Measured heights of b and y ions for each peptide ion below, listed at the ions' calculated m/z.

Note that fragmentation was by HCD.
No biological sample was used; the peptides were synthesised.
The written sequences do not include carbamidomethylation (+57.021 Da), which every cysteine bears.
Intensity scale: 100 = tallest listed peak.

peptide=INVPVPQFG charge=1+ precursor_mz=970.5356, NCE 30
Mz = 228.134 | ab = 27 | ion = b2;
Mz = 327.203 | ab = 14 | ion = b3;
Mz = 351.166 | ab = 4 | ion = y3;
Mz = 424.255 | ab = 12 | ion = b4;
Mz = 448.219 | ab = 100 | ion = y4;
Mz = 523.324 | ab = 6 | ion = b5;
Mz = 547.287 | ab = 2 | ion = y5;
Mz = 644.340 | ab = 14 | ion = y6;
Mz = 743.409 | ab = 3 | ion = y7

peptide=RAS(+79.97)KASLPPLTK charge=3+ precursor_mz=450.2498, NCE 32
Mz = 147.113 | ab = 11 | ion = y1;
Mz = 228.146 | ab = 13 | ion = b2;
Mz = 248.160 | ab = 13 | ion = y2;
Mz = 278.179 | ab = 32 | ion = y5++;
Mz = 297.642 | ab = 2 | ion = b5++;
Mz = 361.245 | ab = 2 | ion = y3;
Mz = 397.700 | ab = 2 | ion = b7++;
Mz = 458.297 | ab = 25 | ion = y4;
Mz = 523.239 | ab = 3 | ion = b4;
Mz = 555.350 | ab = 100 | ion = y5;
Mz = 668.434 | ab = 14 | ion = y6;
Mz = 755.466 | ab = 8 | ion = y7;
Mz = 826.503 | ab = 2 | ion = y8

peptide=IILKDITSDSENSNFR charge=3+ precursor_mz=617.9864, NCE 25
Mz = 175.119 | ab = 7 | ion = y1;
Mz = 227.175 | ab = 60 | ion = b2;
Mz = 319.156 | ab = 6 | ion = y5++;
Mz = 322.187 | ab = 12 | ion = y2;
Mz = 340.259 | ab = 6 | ion = b3;
Mz = 383.678 | ab = 4 | ion = y6++;
Mz = 399.260 | ab = 5 | ion = b7++;
Mz = 427.194 | ab = 12 | ion = y7++;
Mz = 436.230 | ab = 18 | ion = y3;
Mz = 442.776 | ab = 2 | ion = b8++;
Mz = 468.354 | ab = 1 | ion = b4;
Mz = 484.707 | ab = 5 | ion = y8++;
Mz = 500.290 | ab = 18 | ion = b9++;
Mz = 523.262 | ab = 45 | ion = y4;
Mz = 528.223 | ab = 6 | ion = y9++;
Mz = 543.806 | ab = 17 | ion = b10++;
Mz = 578.747 | ab = 4 | ion = y10++;
Mz = 583.381 | ab = 6 | ion = b5;
Mz = 608.327 | ab = 7 | ion = b11++;
Mz = 637.305 | ab = 100 | ion = y5;
Mz = 665.348 | ab = 3 | ion = b12++;
Mz = 696.465 | ab = 19 | ion = b6;
Mz = 708.864 | ab = 6 | ion = b13++;
Mz = 756.850 | ab = 11 | ion = y13++;
Mz = 766.348 | ab = 32 | ion = y6;
Mz = 797.513 | ab = 18 | ion = b7;
Mz = 813.392 | ab = 87 | ion = y14++;
Mz = 839.420 | ab = 1 | ion = b15++;
Mz = 853.380 | ab = 31 | ion = y7;
Mz = 869.934 | ab = 14 | ion = y15++;
Mz = 884.545 | ab = 9 | ion = b8;
Mz = 968.407 | ab = 12 | ion = y8;
Mz = 999.572 | ab = 20 | ion = b9;
Mz = 1055.439 | ab = 13 | ion = y9;
Mz = 1086.604 | ab = 9 | ion = b10;
Mz = 1156.487 | ab = 3 | ion = y10;
Mz = 1215.647 | ab = 5 | ion = b11;
Mz = 1384.598 | ab = 2 | ion = y12

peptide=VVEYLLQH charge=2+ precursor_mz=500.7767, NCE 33
Mz = 156.077 | ab = 100 | ion = y1;
Mz = 199.144 | ab = 28 | ion = b2;
Mz = 284.135 | ab = 16 | ion = y2;
Mz = 328.187 | ab = 6 | ion = b3;
Mz = 397.219 | ab = 17 | ion = y3;
Mz = 491.250 | ab = 4 | ion = b4;
Mz = 510.303 | ab = 10 | ion = y4;
Mz = 673.367 | ab = 15 | ion = y5;
Mz = 802.409 | ab = 27 | ion = y6;
Mz = 845.477 | ab = 4 | ion = b7;
Mz = 901.478 | ab = 8 | ion = y7

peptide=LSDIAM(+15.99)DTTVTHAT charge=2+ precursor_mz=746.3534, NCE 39
Mz = 120.066 | ab = 1 | ion = y1;
Mz = 191.103 | ab = 2 | ion = y2;
Mz = 201.123 | ab = 72 | ion = b2;
Mz = 316.150 | ab = 100 | ion = b3;
Mz = 328.162 | ab = 51 | ion = y3;
Mz = 429.209 | ab = 32 | ion = y4;
Mz = 528.278 | ab = 7 | ion = y5;
Mz = 629.325 | ab = 7 | ion = y6;
Mz = 730.373 | ab = 8 | ion = y7;
Mz = 845.400 | ab = 10 | ion = y8;
Mz = 992.435 | ab = 4 | ion = y9;
Mz = 1063.472 | ab = 5 | ion = y10

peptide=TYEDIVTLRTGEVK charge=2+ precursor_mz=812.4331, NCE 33
Mz = 147.113 | ab = 24 | ion = y1;
Mz = 246.181 | ab = 25 | ion = y2;
Mz = 265.118 | ab = 80 | ion = b2;
Mz = 394.161 | ab = 15 | ion = b3;
Mz = 432.245 | ab = 4 | ion = y4;
Mz = 501.801 | ab = 4 | ion = y9++;
Mz = 509.188 | ab = 58 | ion = b4;
Mz = 533.293 | ab = 11 | ion = y5;
Mz = 558.343 | ab = 13 | ion = y10++;
Mz = 615.856 | ab = 9 | ion = y11++;
Mz = 622.272 | ab = 11 | ion = b5;
Mz = 680.378 | ab = 20 | ion = y12++;
Mz = 689.394 | ab = 18 | ion = y6;
Mz = 761.909 | ab = 11 | ion = y13++;
Mz = 802.478 | ab = 20 | ion = y7;
Mz = 903.526 | ab = 76 | ion = y8;
Mz = 1002.594 | ab = 100 | ion = y9;
Mz = 1091.573 | ab = 5 | ion = b9;
Mz = 1115.678 | ab = 33 | ion = y10;
Mz = 1230.705 | ab = 42 | ion = y11;
Mz = 1249.642 | ab = 4 | ion = b11;
Mz = 1359.748 | ab = 49 | ion = y12;
Mz = 1378.685 | ab = 24 | ion = b12;
Mz = 1477.753 | ab = 5 | ion = b13

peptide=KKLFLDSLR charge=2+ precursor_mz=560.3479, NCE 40
Mz = 175.119 | ab = 51 | ion = y1;
Mz = 257.197 | ab = 10 | ion = b2;
Mz = 288.203 | ab = 7 | ion = y2;
Mz = 370.281 | ab = 7 | ion = b3;
Mz = 375.235 | ab = 62 | ion = y3;
Mz = 490.262 | ab = 13 | ion = y4;
Mz = 496.300 | ab = 3 | ion = y8++;
Mz = 517.350 | ab = 1 | ion = b4;
Mz = 603.346 | ab = 22 | ion = y5;
Mz = 750.414 | ab = 65 | ion = y6;
Mz = 863.499 | ab = 100 | ion = y7;
Mz = 991.594 | ab = 30 | ion = y8

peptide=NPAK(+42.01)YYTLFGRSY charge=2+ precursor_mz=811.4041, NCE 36
Mz = 212.103 | ab = 41 | ion = b2;
Mz = 283.140 | ab = 24 | ion = b3;
Mz = 453.246 | ab = 8 | ion = b4;
Mz = 482.236 | ab = 19 | ion = y4;
Mz = 629.304 | ab = 22 | ion = y5;
Mz = 742.388 | ab = 25 | ion = y6;
Mz = 843.436 | ab = 54 | ion = y7;
Mz = 1006.499 | ab = 86 | ion = y8;
Mz = 1169.563 | ab = 100 | ion = y9;
Mz = 1339.668 | ab = 59 | ion = y10;
Mz = 1410.705 | ab = 23 | ion = y11

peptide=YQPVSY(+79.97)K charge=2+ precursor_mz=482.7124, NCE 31
Mz = 147.113 | ab = 7 | ion = y1;
Mz = 292.129 | ab = 25 | ion = b2;
Mz = 337.151 | ab = 16 | ion = y5++;
Mz = 390.142 | ab = 13 | ion = y2;
Mz = 477.174 | ab = 49 | ion = y3;
Mz = 576.243 | ab = 11 | ion = y4;
Mz = 673.296 | ab = 100 | ion = y5

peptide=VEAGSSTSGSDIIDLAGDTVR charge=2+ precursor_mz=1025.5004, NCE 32
Mz = 175.119 | ab = 31 | ion = y1;
Mz = 229.118 | ab = 45 | ion = b2;
Mz = 300.155 | ab = 16 | ion = b3;
Mz = 357.177 | ab = 10 | ion = b4;
Mz = 375.235 | ab = 29 | ion = y3;
Mz = 547.283 | ab = 56 | ion = y5;
Mz = 618.321 | ab = 53 | ion = y6;
Mz = 731.405 | ab = 70 | ion = y7;
Mz = 846.432 | ab = 100 | ion = y8;
Mz = 863.374 | ab = 8 | ion = b10;
Mz = 959.516 | ab = 77 | ion = y9;
Mz = 1072.600 | ab = 45 | ion = y10;
Mz = 1187.627 | ab = 40 | ion = y11;
Mz = 1274.659 | ab = 45 | ion = y12;
Mz = 1331.680 | ab = 76 | ion = y13;
Mz = 1418.712 | ab = 84 | ion = y14;
Mz = 1519.760 | ab = 51 | ion = y15;
Mz = 1606.792 | ab = 31 | ion = y16;
Mz = 1693.824 | ab = 14 | ion = y17

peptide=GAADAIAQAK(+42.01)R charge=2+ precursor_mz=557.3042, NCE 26
Mz = 129.066 | ab = 8 | ion = b2;
Mz = 175.119 | ab = 6 | ion = y1;
Mz = 200.103 | ab = 8 | ion = b3;
Mz = 315.130 | ab = 17 | ion = b4;
Mz = 345.224 | ab = 5 | ion = y2;
Mz = 364.724 | ab = 3 | ion = y6++;
Mz = 386.167 | ab = 25 | ion = b5;
Mz = 400.243 | ab = 2 | ion = y7++;
Mz = 416.262 | ab = 13 | ion = y3;
Mz = 493.275 | ab = 3 | ion = y9++;
Mz = 499.251 | ab = 12 | ion = b6;
Mz = 544.320 | ab = 28 | ion = y4;
Mz = 570.288 | ab = 5 | ion = b7;
Mz = 615.357 | ab = 100 | ion = y5;
Mz = 698.347 | ab = 2 | ion = b8;
Mz = 728.441 | ab = 46 | ion = y6;
Mz = 799.478 | ab = 21 | ion = y7;
Mz = 914.505 | ab = 17 | ion = y8;
Mz = 985.543 | ab = 4 | ion = y9

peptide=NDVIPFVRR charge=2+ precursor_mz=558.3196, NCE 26
Mz = 175.119 | ab = 16 | ion = y1;
Mz = 230.077 | ab = 19 | ion = b2;
Mz = 329.146 | ab = 64 | ion = b3;
Mz = 331.220 | ab = 2 | ion = y2;
Mz = 337.708 | ab = 34 | ion = y5++;
Mz = 394.250 | ab = 11 | ion = y6++;
Mz = 442.230 | ab = 12 | ion = b4;
Mz = 443.785 | ab = 100 | ion = y7++;
Mz = 501.298 | ab = 5 | ion = y8++;
Mz = 577.357 | ab = 2 | ion = y4;
Mz = 674.410 | ab = 67 | ion = y5;
Mz = 787.494 | ab = 9 | ion = y6;
Mz = 886.562 | ab = 1 | ion = y7;
Mz = 941.520 | ab = 9 | ion = b8

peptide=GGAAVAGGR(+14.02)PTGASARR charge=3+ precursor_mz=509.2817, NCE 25
Mz = 175.119 | ab = 3 | ion = y1;
Mz = 186.087 | ab = 11 | ion = b3;
Mz = 257.124 | ab = 25 | ion = b4;
Mz = 356.193 | ab = 11 | ion = b5;
Mz = 427.230 | ab = 5 | ion = b6;
Mz = 521.797 | ab = 5 | ion = y10++;
Mz = 550.308 | ab = 44 | ion = y11++;
Mz = 585.826 | ab = 100 | ion = y12++;
Mz = 635.360 | ab = 44 | ion = y13++;
Mz = 670.879 | ab = 13 | ion = y14++;
Mz = 676.363 | ab = 3 | ion = b16++;
Mz = 706.397 | ab = 1 | ion = y15++

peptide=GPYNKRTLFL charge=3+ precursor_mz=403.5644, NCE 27
Mz = 132.102 | ab = 75 | ion = y1;
Mz = 155.081 | ab = 33 | ion = b2;
Mz = 279.170 | ab = 16 | ion = y2;
Mz = 318.145 | ab = 7 | ion = b3;
Mz = 358.696 | ab = 1 | ion = b6++;
Mz = 409.219 | ab = 6 | ion = b7++;
Mz = 432.188 | ab = 2 | ion = b4;
Mz = 446.274 | ab = 9 | ion = y7++;
Mz = 465.761 | ab = 51 | ion = b8++;
Mz = 527.806 | ab = 60 | ion = y8++;
Mz = 539.296 | ab = 100 | ion = b9++;
Mz = 576.332 | ab = 8 | ion = y9++;
Mz = 649.403 | ab = 2 | ion = y5;
Mz = 716.384 | ab = 1 | ion = b6;
Mz = 817.432 | ab = 3 | ion = b7;
Mz = 891.541 | ab = 1 | ion = y7;
Mz = 930.516 | ab = 2 | ion = b8